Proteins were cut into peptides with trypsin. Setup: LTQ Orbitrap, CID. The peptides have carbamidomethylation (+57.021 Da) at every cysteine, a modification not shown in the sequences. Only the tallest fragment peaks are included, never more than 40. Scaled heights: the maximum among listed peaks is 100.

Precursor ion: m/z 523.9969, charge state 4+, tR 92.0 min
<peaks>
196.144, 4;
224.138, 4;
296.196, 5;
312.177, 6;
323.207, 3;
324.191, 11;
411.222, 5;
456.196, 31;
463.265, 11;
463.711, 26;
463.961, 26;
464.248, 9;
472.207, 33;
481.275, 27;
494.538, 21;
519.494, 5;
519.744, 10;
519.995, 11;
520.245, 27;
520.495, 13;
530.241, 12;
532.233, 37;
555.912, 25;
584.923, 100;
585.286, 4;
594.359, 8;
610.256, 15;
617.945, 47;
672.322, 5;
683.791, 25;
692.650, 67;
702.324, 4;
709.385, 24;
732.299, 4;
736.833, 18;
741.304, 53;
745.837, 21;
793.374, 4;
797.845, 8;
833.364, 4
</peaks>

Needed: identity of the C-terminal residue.
Arginine, symbol R.

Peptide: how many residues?
The peptide is 17 residues long.

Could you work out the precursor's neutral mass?
The calculation (m/z − 1.00728) × 4 returns 2091.958 Da.

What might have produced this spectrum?
1. QIVSALDFCHSYSICHR (99%)

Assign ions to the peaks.
312.177 is y2; 472.207 is y3; 585.286 is y4; 672.322 is y5; 530.241 is y8 2+; 610.256 is y9 2+; 683.791 is y10 2+; 456.196 is y10 3+; 741.304 is y11 2+; 494.538 is y11 3+; 797.845 is y12 2+; 532.233 is y12 3+; 833.364 is y13 2+; 555.912 is y13 3+; 584.923 is y14 3+; 617.945 is y15 3+; 463.711 is y15 4+; 732.299 is y11-H2O 2+; 224.138 is b2-H2O; 323.207 is b3-H2O; 324.191 is b3-NH3; 411.222 is b4-NH3; 481.275 is b5-H2O; 594.359 is b6-H2O; 709.385 is b7-H2O; 702.324 is b12-H2O 2+; 745.837 is b13-H2O 2+; 519.494 is prec-H2O 4+; 519.744 is prec-NH3 4+; 463.961 is y15 4+ iso1; 519.995 is prec-NH3 4+ iso1; 520.245 is prec-NH3 4+ iso2; 520.495 is prec-NH3 4+ iso3